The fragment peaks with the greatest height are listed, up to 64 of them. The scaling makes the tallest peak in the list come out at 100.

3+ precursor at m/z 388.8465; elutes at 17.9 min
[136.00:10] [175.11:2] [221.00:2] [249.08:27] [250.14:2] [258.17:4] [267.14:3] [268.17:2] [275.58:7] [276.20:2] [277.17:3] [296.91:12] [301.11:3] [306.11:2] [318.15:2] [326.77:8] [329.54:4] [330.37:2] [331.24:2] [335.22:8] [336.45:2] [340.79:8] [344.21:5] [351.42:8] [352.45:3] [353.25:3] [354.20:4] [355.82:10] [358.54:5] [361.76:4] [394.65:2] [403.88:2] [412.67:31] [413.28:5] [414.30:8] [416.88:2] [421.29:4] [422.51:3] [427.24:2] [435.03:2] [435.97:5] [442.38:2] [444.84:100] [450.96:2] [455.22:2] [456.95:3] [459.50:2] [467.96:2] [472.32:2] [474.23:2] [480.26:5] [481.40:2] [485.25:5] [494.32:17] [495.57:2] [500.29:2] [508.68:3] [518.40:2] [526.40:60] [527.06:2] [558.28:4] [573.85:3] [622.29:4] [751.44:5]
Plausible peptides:
#1 LYHEHYM(ox)R (0.99)
Modifications: oxidation on M7 | Elemental formula: C52H73N15O14S | Mass error: -0.5 ppm | Intensity explained: 53% | Bonds covered: 5 of 7 | Source protein: LHFPL tetraspan subfamily member 4 protein (Lhfpl4, Q5U4E0) | Position in protein: 10-17 | Neutral mass: 1163.518 Da | Residues the ladder does not order: Y6-R8
What each peak is: immonium Y = 136.00; a2+ = 249.08; b2+ = 277.17; y6+++ = 296.91; b5++ = 340.79; b3+ = 414.30; y6++ = 444.84; y3+ = 485.25; y7++ = 526.40; y4+ = 622.29; y5+ = 751.44

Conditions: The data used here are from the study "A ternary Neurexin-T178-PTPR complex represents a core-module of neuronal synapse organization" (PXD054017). The study's record names Mus musculus and Rattus norvegicus. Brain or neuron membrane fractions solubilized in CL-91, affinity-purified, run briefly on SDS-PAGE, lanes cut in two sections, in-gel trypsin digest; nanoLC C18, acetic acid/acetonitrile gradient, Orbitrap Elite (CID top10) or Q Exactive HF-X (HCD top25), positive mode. Experimental condition: material: brain membrane fraction; treatment: affinity purification with anti-GBRA1; method: Orbitrap Elite, CID top10. Digestion: trypsin. Fragmentation used: CID. Fragment tolerance: 0.5 m/z.